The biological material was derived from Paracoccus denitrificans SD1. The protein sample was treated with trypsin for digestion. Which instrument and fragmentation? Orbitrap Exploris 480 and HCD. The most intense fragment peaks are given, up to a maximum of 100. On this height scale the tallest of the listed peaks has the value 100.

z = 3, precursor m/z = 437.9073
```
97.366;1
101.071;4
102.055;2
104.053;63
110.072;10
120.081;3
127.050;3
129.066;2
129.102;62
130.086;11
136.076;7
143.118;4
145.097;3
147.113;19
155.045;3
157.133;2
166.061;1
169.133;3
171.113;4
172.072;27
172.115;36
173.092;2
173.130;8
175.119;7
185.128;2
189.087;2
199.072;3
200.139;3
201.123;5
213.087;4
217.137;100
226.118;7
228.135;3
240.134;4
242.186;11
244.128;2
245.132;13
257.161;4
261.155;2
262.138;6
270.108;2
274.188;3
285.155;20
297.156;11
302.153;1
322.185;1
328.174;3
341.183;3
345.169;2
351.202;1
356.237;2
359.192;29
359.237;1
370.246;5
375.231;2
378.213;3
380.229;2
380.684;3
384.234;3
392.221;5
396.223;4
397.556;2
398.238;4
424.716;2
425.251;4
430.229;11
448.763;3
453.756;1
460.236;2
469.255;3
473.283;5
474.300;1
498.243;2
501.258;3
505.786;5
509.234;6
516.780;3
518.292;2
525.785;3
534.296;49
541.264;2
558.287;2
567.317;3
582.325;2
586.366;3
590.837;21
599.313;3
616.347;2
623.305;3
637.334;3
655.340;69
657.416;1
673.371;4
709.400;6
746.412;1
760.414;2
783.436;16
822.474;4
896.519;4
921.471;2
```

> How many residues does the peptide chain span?
12 residues long.

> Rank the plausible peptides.
MLGNLKPQAPDK - very strong

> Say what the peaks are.
- imm Q, 101.071
- imm M, 104.053
- y1-H2O, 129.102
- y1-NH3, 130.086
- internal LG-CO, 143.118
- y1, 147.113
- internal LG, 171.113
- internal GN, 172.072
- internal NL-CO, 200.139
- internal PD, 213.087
- a2, 217.137
- internal PQ, 226.118
- internal NL, 228.135
- internal LK, 242.186
- y2-H2O, 244.128
- b2, 245.132
- y2, 262.138
- internal LGN, 285.155
- internal PQA, 297.156
- b3, 302.153
- y6^2, 328.174
- y3-H2O, 341.183
- y3, 359.192
- y7^2, 392.221
- internal LGNL, 398.238
- internal KPQA, 425.251
- y4, 430.229
- y8^2, 448.763
- y9^2, 505.786
- internal PQAPD, 509.234
- y10^2, 534.296
- y5-NH3, 541.264
- y5, 558.287
- y11-NH3^2, 582.325
- y11^2, 590.837
- y6-H2O, 637.334
- y6, 655.340
- y7, 783.436
- y8, 896.519

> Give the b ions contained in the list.
b2 and b3.

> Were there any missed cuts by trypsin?
No missed cleavages.

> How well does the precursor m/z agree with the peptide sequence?
Theoretical m/z 437.9078; mass error -1.2 ppm.

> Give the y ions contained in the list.
y1, y2, y3, y4, y5, y6, y7, y8, y9, y10 and y11.